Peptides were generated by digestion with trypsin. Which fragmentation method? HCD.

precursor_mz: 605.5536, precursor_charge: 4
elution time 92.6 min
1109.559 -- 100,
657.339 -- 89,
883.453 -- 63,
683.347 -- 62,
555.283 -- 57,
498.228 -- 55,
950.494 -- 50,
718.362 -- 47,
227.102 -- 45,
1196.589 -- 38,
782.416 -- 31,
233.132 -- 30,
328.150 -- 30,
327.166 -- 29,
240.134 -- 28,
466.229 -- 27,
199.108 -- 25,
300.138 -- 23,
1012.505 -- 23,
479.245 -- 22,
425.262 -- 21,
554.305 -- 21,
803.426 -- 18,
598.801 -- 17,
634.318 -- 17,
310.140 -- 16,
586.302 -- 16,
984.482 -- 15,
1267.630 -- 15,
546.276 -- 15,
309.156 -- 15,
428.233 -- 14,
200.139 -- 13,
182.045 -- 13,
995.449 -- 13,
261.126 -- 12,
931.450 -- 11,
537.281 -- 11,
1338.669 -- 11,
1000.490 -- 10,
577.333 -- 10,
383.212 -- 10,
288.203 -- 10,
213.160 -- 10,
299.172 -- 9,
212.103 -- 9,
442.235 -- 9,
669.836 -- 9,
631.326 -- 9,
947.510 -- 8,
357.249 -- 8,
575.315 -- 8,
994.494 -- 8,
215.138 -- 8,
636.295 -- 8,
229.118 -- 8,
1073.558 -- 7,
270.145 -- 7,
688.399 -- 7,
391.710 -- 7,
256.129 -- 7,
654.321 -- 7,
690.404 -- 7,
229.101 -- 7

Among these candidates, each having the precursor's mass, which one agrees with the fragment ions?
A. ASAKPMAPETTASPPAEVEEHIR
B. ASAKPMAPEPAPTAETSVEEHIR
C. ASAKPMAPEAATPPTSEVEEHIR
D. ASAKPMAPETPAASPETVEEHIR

D = ASAKPMAPETPAASPETVEEHIR. The matched b and y ions number 11 for A, 8 for B, 10 for C and 21 for D.

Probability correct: 99%
Ions assigned: internal-TP (199.108), internal-AK (200.139), b3-H2O (212.103), internal-PE (227.102), internal-PM (229.101), internal-VE (229.118), internal-PAA (240.134), internal-ASP (256.129), internal-TPA (270.145), y2 (288.203), internal-PMA (300.138), internal-PET-H2O (310.140), internal-PAAS (327.166), internal-PET (328.150), y6^2 (391.710), y3 (425.262), internal-AKPM (428.233), y7^2 (442.235), y13^3 (479.245), y4-NH3 (537.281), y9-H2O^2 (546.276), y4 (554.305), y9^2 (555.283), b6 (586.302), y10^2 (598.801), y11^2 (634.318), b7 (657.339), y12^2 (669.836), y5 (683.347), y13^2 (718.362), y6 (782.416), b10 (984.482), y8-H2O (994.494), y8 (1012.505), y9 (1109.559), y10 (1196.589), y11 (1267.630), y12 (1338.669)